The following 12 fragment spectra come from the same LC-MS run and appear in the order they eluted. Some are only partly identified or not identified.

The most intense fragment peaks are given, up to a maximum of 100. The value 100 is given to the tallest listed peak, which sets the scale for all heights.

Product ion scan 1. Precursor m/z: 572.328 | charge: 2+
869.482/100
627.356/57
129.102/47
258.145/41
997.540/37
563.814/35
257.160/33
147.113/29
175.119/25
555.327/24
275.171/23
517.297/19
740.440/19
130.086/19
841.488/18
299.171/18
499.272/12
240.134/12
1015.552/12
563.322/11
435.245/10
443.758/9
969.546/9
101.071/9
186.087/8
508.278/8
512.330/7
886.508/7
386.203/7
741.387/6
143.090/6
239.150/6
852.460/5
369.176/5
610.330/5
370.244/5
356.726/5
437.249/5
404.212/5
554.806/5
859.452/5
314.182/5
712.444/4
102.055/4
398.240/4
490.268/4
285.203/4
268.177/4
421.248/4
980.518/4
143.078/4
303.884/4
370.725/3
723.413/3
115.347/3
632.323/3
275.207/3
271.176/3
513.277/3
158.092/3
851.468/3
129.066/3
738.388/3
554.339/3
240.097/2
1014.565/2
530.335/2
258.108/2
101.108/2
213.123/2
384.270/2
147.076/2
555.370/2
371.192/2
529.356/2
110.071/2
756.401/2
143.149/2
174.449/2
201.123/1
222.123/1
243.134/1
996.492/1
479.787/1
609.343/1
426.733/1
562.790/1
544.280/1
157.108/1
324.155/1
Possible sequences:
#1 KRVQDLEQK (99%)
Share of listed intensity explained: 75%
Cleavages seen: 8 of 8
From protein: Signal transducer and activator of transcription 3 (STAT3, P40763)
Residues: 153-161
Neutral mass: 1142.641 Da
Peak identities:
101.071,Q immonium
101.108,a1
102.055,E immonium
129.102,y1-H2O
130.086,y1-NH3
147.113,y1
240.097,internal EQ-H2O
243.134,internal LE
257.160,y2-H2O
258.108,internal EQ
258.145,y2-NH3
268.177,b2-NH3
275.171,y2
285.203,b2
314.182,b5++
370.725,b6++
371.192,internal LEQ
384.270,b3
386.203,y3-H2O
404.212,y3
426.733,b7-NH3++
435.245,b7++
490.268,b8-H2O++
499.272,b8++
508.278,y8++
512.330,b4
517.297,y4
563.322,p-H2O++
563.814,p-NH3++
609.343,b5-H2O
610.330,b5-NH3
627.356,b5
632.323,y5
712.444,a6
723.413,b6-NH3
740.440,b6
841.488,a7
851.468,b7-H2O
852.460,b7-NH3
859.452,y7
869.482,b7
969.546,a8
980.518,b8-NH3
997.540,b8
1015.552,y8

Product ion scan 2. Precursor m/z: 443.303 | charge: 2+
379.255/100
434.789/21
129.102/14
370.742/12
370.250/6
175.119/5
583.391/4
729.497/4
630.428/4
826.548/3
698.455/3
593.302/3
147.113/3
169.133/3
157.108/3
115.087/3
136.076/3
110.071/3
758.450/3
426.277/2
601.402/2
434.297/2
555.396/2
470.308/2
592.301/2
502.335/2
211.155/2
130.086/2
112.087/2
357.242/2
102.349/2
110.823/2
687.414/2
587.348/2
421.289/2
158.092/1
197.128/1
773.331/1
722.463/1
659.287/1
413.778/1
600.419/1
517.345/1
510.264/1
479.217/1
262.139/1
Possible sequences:
#1 RVLTLRK (60%)
#2 RVITLRK (35%)
These differ only by I and L, which have the same mass.
Neutral mass: 884.591 Da
Peak identities for the first candidate:
112.087,R-NH3 immonium
129.102,y1-H2O
130.086,y1-NH3
147.113,y1
370.250,b6++
434.297,p-H2O++
434.789,p-NH3++
470.308,b4
517.345,y4
555.396,a5
583.391,b5
630.428,y5
722.463,b6-NH3
729.497,y6

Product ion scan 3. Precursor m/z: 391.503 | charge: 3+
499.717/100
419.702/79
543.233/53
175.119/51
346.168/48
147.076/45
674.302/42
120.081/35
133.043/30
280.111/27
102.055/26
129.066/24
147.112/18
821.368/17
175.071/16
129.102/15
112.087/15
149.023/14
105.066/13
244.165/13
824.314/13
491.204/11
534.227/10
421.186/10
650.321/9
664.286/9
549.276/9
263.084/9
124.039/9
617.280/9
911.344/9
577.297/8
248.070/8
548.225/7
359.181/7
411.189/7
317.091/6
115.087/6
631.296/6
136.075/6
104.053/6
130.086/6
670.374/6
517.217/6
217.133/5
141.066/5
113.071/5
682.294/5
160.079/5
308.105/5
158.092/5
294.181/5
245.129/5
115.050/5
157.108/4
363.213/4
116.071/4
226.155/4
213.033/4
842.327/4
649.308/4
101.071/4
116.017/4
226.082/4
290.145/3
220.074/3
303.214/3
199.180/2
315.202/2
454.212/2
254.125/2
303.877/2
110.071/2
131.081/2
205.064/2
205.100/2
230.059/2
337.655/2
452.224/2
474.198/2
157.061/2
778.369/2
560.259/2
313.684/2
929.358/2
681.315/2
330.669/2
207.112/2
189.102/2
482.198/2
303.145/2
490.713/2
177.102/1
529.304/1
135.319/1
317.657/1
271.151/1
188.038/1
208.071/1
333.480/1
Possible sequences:
#1 SSC[+57.0215]FGGRMDR (99%)
Share of listed intensity explained: 64%
Cleavages seen: 8 of 9
From protein: Natriuretic peptides A (NPPA, P01160)
Residues: 128-137
Neutral mass: 1171.487 Da
Peak identities:
104.053,M immonium
112.087,R-NH3 immonium
115.050,internal GG
120.081,F immonium
133.043,C(cam) immonium
147.076,a2
157.061,b2-H2O
157.108,y1-H2O
158.092,y1-NH3
175.071,b2
175.119,y1
220.074,internal SC[+57.0215]-CO
230.059,internal SC[+57.0215]-H2O
248.070,internal SC[+57.0215]
271.151,internal GGR
280.111,internal C[+57.0215]F-CO
290.145,y2
308.105,internal C[+57.0215]F
317.091,b3-H2O
317.657,y5++
333.480,y8+++
337.655,y6-NH3++
346.168,y6++
411.189,y7-NH3++
419.702,y7++
421.186,y3
490.713,y8-H2O++
491.204,y8-NH3++
499.717,y8++
534.227,y9-H2O++
543.233,y9++
560.259,y4-NH3
617.280,y5-NH3
674.302,y6-NH3
821.368,y7-NH3

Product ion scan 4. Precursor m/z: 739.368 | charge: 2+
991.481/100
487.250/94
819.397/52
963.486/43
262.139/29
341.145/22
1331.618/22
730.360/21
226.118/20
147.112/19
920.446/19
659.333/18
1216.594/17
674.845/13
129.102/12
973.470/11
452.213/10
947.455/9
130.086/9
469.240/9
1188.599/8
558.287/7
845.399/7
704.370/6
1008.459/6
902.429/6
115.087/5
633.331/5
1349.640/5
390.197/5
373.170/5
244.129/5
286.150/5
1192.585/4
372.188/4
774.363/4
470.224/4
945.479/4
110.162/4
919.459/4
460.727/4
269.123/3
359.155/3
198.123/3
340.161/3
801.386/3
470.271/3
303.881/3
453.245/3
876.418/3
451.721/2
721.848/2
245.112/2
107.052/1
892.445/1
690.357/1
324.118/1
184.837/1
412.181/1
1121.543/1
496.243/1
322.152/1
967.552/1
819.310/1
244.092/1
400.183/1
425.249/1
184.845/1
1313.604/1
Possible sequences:
#1 ERALYADTAPQDK (99%)
Share of listed intensity explained: 93%
Cleavages seen: 12 of 12
From protein: Isoform 2 of Sarcalumenin (SRL, Q86TD4-1)
Residues: 52-64
Neutral mass: 1476.721 Da
Peak identities:
129.102,y1-H2O
130.086,y1-NH3
147.112,y1
198.123,internal PQ-CO
226.118,internal PQ
244.092,internal QD
244.129,y2-H2O
245.112,y2-NH3
262.139,y2
269.123,b2-NH3
286.150,b2
340.161,b3-NH3
341.145,internal PQD
359.155,internal ADTA
372.188,y3-H2O
373.170,y3-NH3
390.197,y3
412.181,internal APQD
451.721,b8-H2O++
452.213,b8-NH3++
453.245,b4-NH3
460.727,b8++
469.240,y4-H2O
470.224,y4-NH3
470.271,b4
487.250,y4
496.243,b9++
558.287,y5
633.331,b5
659.333,y6
674.845,y12++
704.370,b6
730.360,p-H2O++
774.363,y7
801.386,b7-H2O
819.397,b7
845.399,y8
892.445,a8
902.429,b8-H2O
920.446,b8
963.486,a9
973.470,b9-H2O
991.481,b9
1008.459,y9
1121.543,y10
1188.599,a11
1192.585,y11
1216.594,b11
1313.604,b12-H2O
1331.618,b12

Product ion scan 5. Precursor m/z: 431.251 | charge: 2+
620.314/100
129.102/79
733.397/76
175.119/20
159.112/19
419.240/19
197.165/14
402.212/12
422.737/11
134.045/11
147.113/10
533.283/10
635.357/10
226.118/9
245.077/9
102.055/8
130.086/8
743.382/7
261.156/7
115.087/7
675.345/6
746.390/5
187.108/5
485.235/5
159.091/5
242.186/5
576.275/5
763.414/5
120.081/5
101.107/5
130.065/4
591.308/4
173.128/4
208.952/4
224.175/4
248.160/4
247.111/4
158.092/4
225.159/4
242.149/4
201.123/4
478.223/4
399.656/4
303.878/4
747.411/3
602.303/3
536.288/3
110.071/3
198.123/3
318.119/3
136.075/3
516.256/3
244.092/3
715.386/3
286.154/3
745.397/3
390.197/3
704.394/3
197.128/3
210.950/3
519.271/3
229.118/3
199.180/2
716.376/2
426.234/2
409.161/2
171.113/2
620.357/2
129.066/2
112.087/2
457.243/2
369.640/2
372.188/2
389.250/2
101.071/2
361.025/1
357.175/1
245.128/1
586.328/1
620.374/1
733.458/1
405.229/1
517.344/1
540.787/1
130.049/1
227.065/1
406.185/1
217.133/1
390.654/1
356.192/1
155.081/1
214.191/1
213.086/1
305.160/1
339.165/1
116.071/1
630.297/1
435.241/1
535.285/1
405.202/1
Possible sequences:
#1 KLSNPFR (99%)
Share of listed intensity explained: 46%
Cleavages seen: 5 of 6
From protein: Antiviral innate immune response effector IFIT1 (IFIT1, P09914)
Residues: 127-133
Neutral mass: 860.487 Da
Peak identities:
101.107,a1
112.087,R-NH3 immonium
120.081,F immonium
158.092,y1-NH3
173.128,internal LS-CO
175.119,y1
201.123,internal LS
214.191,a2
217.133,internal PF-CO
224.175,b2-H2O
225.159,b2-NH3
242.186,b2
245.128,internal PF
305.160,y2-NH3
402.212,y3-NH3
419.240,y3
422.737,p-NH3++
426.234,b4-NH3
516.256,y4-NH3
533.283,y4
602.303,y5-H2O
620.314,y5
715.386,y6-H2O
716.376,y6-NH3
733.397,y6

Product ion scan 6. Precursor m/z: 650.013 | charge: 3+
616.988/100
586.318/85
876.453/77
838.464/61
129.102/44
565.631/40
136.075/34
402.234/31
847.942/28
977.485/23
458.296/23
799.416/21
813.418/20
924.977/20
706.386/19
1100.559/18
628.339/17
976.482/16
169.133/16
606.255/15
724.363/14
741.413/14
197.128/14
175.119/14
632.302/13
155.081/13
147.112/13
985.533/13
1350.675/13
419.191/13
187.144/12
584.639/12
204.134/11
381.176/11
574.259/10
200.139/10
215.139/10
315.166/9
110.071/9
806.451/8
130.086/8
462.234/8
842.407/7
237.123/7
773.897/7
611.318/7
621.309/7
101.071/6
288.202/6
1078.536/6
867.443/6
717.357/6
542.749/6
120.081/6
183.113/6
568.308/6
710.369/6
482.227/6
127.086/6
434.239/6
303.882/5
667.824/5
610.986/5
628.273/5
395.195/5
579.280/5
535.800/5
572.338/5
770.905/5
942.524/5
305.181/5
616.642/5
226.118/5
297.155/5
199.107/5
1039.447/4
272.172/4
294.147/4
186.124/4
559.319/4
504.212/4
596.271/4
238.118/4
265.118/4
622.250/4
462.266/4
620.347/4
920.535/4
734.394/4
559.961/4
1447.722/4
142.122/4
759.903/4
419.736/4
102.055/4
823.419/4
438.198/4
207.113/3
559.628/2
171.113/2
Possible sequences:
#1 VPGPGEGQQRPSSVGLPTGK (99%)
Share of listed intensity explained: 44%
Cleavages seen: 13 of 19
From protein: Isoform 2 of Diacylglycerol kinase zeta (DGKZ, Q13574-1)
Residues: 13-32
Neutral mass: 1947.017 Da
Peak identities:
101.071,Q immonium
102.055,E immonium
129.102,y1-H2O
130.086,y1-NH3
147.112,y1
169.133,a2
186.124,y2-H2O
197.128,b2
204.134,y2
305.181,y3
402.234,y4
438.198,internal PGPGE
565.631,y17+++
572.338,y6
584.639,y18+++
616.988,y19+++
706.386,y14++
717.357,b15++
741.413,y8-NH3
770.905,y15++
773.897,b16++
799.416,y16++
813.418,b17-H2O++
847.942,y17++
867.443,y18-H2O++
876.453,y18++
924.977,y19++
942.524,y10

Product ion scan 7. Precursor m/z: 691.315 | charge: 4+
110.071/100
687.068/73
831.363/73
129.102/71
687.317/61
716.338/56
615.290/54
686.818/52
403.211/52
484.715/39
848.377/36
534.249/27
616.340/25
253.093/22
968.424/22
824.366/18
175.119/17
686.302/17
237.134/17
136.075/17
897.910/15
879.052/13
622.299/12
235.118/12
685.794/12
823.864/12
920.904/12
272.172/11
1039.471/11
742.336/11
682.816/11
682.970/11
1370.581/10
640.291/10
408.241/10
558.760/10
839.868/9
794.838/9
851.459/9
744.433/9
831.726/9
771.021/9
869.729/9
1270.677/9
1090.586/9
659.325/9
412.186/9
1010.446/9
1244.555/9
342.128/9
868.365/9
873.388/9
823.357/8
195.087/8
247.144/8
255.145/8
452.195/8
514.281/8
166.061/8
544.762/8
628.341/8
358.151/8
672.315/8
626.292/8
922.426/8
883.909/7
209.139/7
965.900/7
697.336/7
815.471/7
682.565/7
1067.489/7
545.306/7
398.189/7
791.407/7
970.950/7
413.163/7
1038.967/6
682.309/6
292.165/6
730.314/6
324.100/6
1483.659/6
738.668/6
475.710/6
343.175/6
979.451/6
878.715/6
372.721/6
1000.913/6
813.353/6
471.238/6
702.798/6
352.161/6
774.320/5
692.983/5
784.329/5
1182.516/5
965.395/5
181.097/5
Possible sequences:
#1 KYC[+57.0215]PHHVGHYLGMDVHDTPDMPR (99%)
Share of listed intensity explained: 71%
Cleavages seen: 20 of 22
From protein: Xaa-Pro aminopeptidase 3 (XPNPEP3, Q9NQH7)
Residues: 416-438
Neutral mass: 2761.231 Da
Peak identities:
110.071,H immonium
136.075,Y immonium
175.119,y1
195.087,internal GH
209.139,internal HV-CO
235.118,internal PH
237.134,internal HV
253.093,internal HD
255.145,y2-NH3
272.172,y2
292.165,b2
324.100,internal YC[+57.0215]
352.161,internal DVH
358.151,internal GHY
403.211,y3
412.186,b6++
452.195,b3
475.710,y8-H2O++
484.715,y8++
534.249,y9++
558.760,b9++
615.290,y5
640.291,b10++
682.970,b17+++
685.794,y12++
686.302,b5
686.818,p-H2O++++
687.068,p-H2O++++ isotope
687.317,p-H2O++++ 2nd isotope
692.983,y18+++
716.338,y6
738.668,y19+++
742.336,y13++
771.021,y20+++
813.353,y7-H2O
823.357,b6
823.864,y14++
824.366,y21+++
831.363,y7
839.868,b14-NH3++
848.377,b14++
878.715,y22+++
879.052,y22+++ isotope
897.910,b15++
920.904,y16++
922.426,b7
968.424,y8
979.451,b8
1038.967,y18++
1039.471,y18++ isotope
1067.489,y9
1182.516,y10
1370.581,y12
1483.659,y13

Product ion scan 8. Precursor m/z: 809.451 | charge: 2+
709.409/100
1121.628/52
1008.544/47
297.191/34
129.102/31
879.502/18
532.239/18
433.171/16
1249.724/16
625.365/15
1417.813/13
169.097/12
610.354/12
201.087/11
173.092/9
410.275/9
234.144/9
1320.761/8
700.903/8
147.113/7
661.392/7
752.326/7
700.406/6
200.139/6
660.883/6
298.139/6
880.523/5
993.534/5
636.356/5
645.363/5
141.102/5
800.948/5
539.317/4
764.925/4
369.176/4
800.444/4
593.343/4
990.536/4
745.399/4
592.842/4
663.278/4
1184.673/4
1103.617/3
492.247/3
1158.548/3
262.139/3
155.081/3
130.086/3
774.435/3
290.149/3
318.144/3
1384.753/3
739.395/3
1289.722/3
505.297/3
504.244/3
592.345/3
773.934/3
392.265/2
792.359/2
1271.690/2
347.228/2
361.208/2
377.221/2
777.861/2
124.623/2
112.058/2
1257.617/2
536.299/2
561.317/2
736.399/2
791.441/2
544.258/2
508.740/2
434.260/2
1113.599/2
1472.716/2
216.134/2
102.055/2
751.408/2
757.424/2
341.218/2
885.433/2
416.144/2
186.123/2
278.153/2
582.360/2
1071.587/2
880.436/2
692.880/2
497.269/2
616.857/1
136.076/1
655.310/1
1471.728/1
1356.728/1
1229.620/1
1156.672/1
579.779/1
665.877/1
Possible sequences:
#1 AEPAKIEAFRASLSK (99%)
Share of listed intensity explained: 76%
Cleavages seen: 13 of 14
From protein: Phosphoglycerate kinase 1 (PGK1, P00558)
Residues: 142-156
Neutral mass: 1616.887 Da
Peak identities:
102.055,E immonium
129.102,y1-H2O
130.086,y1-NH3
141.102,internal PA-CO
147.113,y1
169.097,internal PA
173.092,a2
200.139,internal AK
201.087,b2
216.134,y2-H2O
234.144,y2
297.191,internal PAK
298.139,b3
347.228,y3
369.176,b4
410.275,internal PAKI
434.260,y4
497.269,b5
505.297,y5
539.317,internal PAKIE
561.317,y10++
582.360,a6
592.345,b6-H2O
610.354,b6
616.857,y11-NH3++
625.365,y11++
660.883,y12++
661.392,y6
692.880,b13++
700.406,y13-H2O++
700.903,y13-NH3++
709.409,y13++
736.399,b14++
739.395,b7
764.925,y14-H2O++
773.934,y14++
774.435,y14++ isotope
791.441,y7-NH3
800.444,p-H2O++
800.948,p-H2O++ isotope
879.502,y8
990.536,y9-H2O
1008.544,y9
1103.617,y10-H2O
1113.599,b10
1121.628,y10
1249.724,y11
1320.761,y12
1384.753,b13
1417.813,y13
Probable second peptide in the scan: RAAQLC[+57.0215]GAGMAAVVDK [z=2] - y2 262.139, y3 361.208, b9 885.433, b12 1158.548, b13 1257.617

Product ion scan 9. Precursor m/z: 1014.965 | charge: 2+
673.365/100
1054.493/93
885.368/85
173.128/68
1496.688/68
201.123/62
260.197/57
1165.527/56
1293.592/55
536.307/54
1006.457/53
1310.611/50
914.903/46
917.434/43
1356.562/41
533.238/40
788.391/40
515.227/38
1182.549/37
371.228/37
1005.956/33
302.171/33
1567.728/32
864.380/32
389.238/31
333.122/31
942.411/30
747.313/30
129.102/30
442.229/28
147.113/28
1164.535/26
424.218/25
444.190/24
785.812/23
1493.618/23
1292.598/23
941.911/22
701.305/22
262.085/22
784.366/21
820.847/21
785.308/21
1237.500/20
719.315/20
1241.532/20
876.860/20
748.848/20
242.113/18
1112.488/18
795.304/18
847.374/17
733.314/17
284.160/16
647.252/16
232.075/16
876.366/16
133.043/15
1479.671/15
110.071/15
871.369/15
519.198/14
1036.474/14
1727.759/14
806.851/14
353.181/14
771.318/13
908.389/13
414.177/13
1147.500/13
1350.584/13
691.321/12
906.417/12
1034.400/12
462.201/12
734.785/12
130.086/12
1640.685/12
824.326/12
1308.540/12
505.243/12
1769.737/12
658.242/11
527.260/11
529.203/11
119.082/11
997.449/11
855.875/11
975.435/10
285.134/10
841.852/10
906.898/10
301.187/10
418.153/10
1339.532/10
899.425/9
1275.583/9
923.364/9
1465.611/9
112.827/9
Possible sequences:
#1 SLTC[+57.0215]AWQQHEDHFELK (99%)
Share of listed intensity explained: 82%
Cleavages seen: 14 of 15
From protein: Trimethyllysine dioxygenase, mitochondrial (TMLHE, Q9NVH6)
Residues: 48-63
Neutral mass: 2027.915 Da
Peak identities:
110.071,H immonium
129.102,y1-H2O
130.086,y1-NH3
133.043,C(cam) immonium
147.113,y1
173.128,a2
201.123,b2
232.075,internal C[+57.0215]A
260.197,y2
262.085,internal TC[+57.0215]
284.160,b3-H2O
285.134,internal HF
302.171,b3
333.122,internal TC[+57.0215]A
371.228,y3-H2O
389.238,y3
414.177,internal HFE
418.153,internal C[+57.0215]AW
444.190,b4-H2O
462.201,b4
505.243,a5
515.227,b5-H2O
519.198,internal TC[+57.0215]AW
527.260,internal HFEL
529.203,internal EDHF
533.238,b5
536.307,y4
673.365,y5
691.321,a6
701.305,b6-H2O
719.315,b6
747.313,b12++
748.848,y11++
784.366,y12++
788.391,y6
820.847,b13++
847.374,b7
855.875,y13-NH3++
864.380,y13++
876.366,b14-H2O++
876.860,b14-NH3++
885.368,b14++
899.425,y7-H2O
914.903,y14++
917.434,y7
941.911,b15++
942.411,b15++ isotope
975.435,b8
1005.956,p-H2O++
1006.457,p-NH3++
1036.474,y8-H2O
1054.493,y8
1112.488,b9
1164.535,y9-H2O
1165.527,y9-NH3
1182.549,y9
1241.532,b10
1292.598,y10-H2O
1293.592,y10-NH3
1310.611,y10
1339.532,b11-NH3
1356.562,b11
1479.671,y11-NH3
1493.618,b12
1496.688,y11
1567.728,y12
1640.685,b13
1727.759,y13
1769.737,b14

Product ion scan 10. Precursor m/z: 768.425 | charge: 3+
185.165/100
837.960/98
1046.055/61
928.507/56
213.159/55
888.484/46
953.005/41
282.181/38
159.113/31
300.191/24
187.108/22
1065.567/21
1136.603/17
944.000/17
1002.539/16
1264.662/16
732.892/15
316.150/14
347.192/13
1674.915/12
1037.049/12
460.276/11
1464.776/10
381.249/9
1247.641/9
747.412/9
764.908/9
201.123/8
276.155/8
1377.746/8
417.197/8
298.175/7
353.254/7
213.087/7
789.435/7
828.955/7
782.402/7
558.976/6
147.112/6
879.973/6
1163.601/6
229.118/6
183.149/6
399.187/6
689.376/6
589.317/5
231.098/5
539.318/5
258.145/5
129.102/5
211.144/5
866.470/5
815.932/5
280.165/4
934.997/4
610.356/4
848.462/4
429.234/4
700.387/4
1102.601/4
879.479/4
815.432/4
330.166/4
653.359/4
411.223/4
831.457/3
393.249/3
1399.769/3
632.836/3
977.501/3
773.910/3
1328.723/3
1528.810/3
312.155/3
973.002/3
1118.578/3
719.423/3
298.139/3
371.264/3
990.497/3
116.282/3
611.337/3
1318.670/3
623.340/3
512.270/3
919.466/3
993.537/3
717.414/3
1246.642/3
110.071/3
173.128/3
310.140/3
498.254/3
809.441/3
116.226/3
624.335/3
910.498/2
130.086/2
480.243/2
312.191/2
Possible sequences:
#1 VLSVETPLSIQAHPNKELAEK (99%)
Share of listed intensity explained: 87%
Cleavages seen: 20 of 20
From protein: Mannose-6-phosphate isomerase (MPI, P34949)
Residues: 100-120
Neutral mass: 2302.253 Da
Peak identities:
110.071,H immonium
129.102,y1-H2O
130.086,y1-NH3
147.112,y1
159.113,internal SV-CO
173.128,internal LS-CO
183.149,internal PL-CO
185.165,a2
187.108,internal SV
201.123,internal LS
211.144,internal PL
213.087,internal ET-H2O
213.159,b2
229.118,internal VE
231.098,internal ET
258.145,y2-H2O
276.155,y2
280.165,internal PLS-H2O
282.181,b3-H2O
298.139,internal SVE-H2O
298.175,internal PLS
300.191,b3
312.191,internal TPL
316.150,internal SVE
330.166,y3-NH3
347.192,y3
381.249,b4-H2O
417.197,internal SVET
429.234,internal LSVE
460.276,y4
539.318,internal PLSIQ
589.317,y5
610.356,internal PLSIQA
611.337,b6-H2O
632.836,y11++
653.359,internal PNKELA
689.376,y12++
700.387,y6-NH3
717.414,y6
732.892,y13++
789.435,y14++
828.955,y15-H2O++
831.457,y7
837.960,y15++
879.479,y16-H2O++
879.973,y16-NH3++
888.484,y16++
910.498,y8-H2O
928.507,y8
944.000,y17-H2O++
953.005,y17++
993.537,y18-H2O++
1002.539,y18++
1037.049,y19-H2O++
1046.055,y19++
1065.567,y9
1102.601,y20++
1136.603,y10
1246.642,y11-H2O
1247.641,y11-NH3
1264.662,y11
1377.746,y12
1464.776,y13
1674.915,y15

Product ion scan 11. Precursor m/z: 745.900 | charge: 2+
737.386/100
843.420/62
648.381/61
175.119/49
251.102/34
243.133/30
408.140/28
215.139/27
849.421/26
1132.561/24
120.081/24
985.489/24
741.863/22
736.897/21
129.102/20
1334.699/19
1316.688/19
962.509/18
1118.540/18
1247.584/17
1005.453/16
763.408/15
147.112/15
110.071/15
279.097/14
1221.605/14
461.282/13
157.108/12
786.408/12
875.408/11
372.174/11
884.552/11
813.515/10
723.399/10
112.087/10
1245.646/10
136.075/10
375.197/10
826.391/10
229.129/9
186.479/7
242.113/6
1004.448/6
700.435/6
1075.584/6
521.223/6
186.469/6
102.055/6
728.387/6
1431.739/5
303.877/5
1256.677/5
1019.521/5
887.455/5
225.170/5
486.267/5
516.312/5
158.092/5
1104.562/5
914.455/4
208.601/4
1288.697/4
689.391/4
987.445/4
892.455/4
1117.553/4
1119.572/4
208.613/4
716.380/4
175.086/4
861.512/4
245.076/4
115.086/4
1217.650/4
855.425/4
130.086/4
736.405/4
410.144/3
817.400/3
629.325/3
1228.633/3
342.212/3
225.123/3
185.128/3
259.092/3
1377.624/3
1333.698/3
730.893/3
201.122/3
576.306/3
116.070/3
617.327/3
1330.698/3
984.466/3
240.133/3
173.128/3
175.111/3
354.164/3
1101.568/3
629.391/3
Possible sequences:
#1 RISEIEDAAFLAR (99%)
Share of listed intensity explained: 48%
Cleavages seen: 11 of 12
From protein: Erlin-1 (ERLIN1, O75477)
Residues: 243-255
Neutral mass: 1489.785 Da
Peak identities:
102.055,E immonium
112.087,R-NH3 immonium
120.081,F immonium
157.108,y1-H2O
158.092,y1-NH3
173.128,internal IS-CO
175.119,y1
185.128,internal LA
201.122,internal IS
229.129,y2-NH3
245.076,internal ED
342.212,y3-NH3
486.267,b4
648.381,y6
728.387,b6
736.897,p-H2O++
737.386,p-NH3++
763.408,y7
826.391,b7-NH3
843.420,b7
892.455,y8
914.455,b8
985.489,b9
1104.562,a10
1117.553,y10-NH3
1132.561,b10
1217.650,a11
1221.605,y11
1245.646,b11
1316.688,b12
1334.699,y12
Probable second peptide in the scan: IEELEEEIEAER [z=2] - b2 243.133, b3 372.174, y3 375.197, y5 617.327, y7 875.408, y8 1004.448

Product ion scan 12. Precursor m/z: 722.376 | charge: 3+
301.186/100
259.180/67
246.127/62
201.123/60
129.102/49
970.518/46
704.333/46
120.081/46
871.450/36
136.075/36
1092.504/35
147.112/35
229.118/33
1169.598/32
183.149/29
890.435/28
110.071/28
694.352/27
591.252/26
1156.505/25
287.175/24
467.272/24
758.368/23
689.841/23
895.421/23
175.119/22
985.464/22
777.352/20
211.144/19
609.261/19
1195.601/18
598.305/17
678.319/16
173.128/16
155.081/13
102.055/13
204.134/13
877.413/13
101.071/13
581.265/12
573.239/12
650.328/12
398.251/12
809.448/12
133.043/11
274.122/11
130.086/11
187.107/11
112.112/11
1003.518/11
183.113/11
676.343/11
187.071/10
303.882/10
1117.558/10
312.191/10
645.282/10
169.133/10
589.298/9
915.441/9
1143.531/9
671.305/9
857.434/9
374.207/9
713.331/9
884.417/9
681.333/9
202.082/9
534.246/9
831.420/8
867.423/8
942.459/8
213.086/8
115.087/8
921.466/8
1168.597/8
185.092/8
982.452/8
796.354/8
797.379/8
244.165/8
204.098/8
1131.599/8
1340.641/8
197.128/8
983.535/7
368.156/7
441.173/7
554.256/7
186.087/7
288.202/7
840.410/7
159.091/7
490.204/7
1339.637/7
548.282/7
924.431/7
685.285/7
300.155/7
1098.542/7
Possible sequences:
#1 SNEGKELLVPLTSSM[+15.9949]YVPGK (99%)
Share of listed intensity explained: 29%
Cleavages seen: 12 of 19
From protein: Prefoldin subunit 5 (PFDN5, Q99471)
Residues: 56-75
Neutral mass: 2164.106 Da
Peak identities:
102.055,E immonium
129.102,y1-H2O
130.086,y1-NH3
136.075,Y immonium
147.112,y1
187.107,y2-NH3
202.082,b2
204.134,y2
301.186,y3
312.191,internal PLT
589.298,y11-H2O++
598.305,y11++
645.282,b6
758.368,b7
797.379,y7
871.450,b8
884.417,y8
921.466,y9-CH4SO
970.518,b9
985.464,y9
1098.542,y10
1131.599,y11-CH4SO
1195.601,y11

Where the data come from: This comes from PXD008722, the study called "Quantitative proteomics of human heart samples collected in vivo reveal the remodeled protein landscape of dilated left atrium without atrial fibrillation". Sample origin: Homo sapiens. Sample details: material: right atrium biopsy; clinical group: mitral valve regurgitation; fraction: 11. For digestion, trypsin was used. Acquisition details: instrument Q Exactive, fragmentation HCD.